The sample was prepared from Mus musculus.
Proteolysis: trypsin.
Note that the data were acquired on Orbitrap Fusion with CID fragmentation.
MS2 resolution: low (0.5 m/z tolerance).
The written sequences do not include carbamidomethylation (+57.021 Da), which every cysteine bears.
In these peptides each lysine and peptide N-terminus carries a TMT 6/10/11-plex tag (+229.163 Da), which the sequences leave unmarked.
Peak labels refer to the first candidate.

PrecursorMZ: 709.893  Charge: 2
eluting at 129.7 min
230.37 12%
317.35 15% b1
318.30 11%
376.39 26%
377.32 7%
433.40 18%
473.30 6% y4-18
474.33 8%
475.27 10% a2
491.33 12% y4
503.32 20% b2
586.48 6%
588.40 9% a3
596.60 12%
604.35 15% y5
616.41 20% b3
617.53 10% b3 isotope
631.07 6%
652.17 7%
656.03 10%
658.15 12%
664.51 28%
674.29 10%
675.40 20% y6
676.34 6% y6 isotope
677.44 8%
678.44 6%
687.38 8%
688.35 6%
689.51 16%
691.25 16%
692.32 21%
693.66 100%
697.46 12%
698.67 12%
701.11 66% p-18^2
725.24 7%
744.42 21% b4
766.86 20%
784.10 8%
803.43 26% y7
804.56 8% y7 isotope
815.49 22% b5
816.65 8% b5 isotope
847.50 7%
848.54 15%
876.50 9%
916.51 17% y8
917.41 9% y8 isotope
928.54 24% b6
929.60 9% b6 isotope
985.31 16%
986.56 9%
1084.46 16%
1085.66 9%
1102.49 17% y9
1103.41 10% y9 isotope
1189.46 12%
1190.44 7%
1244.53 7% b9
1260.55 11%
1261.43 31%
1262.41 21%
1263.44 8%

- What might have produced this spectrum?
  SWIQALGVCR, 0.99

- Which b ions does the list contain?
  b1, b2, b3, b4, b5, b6 and b9.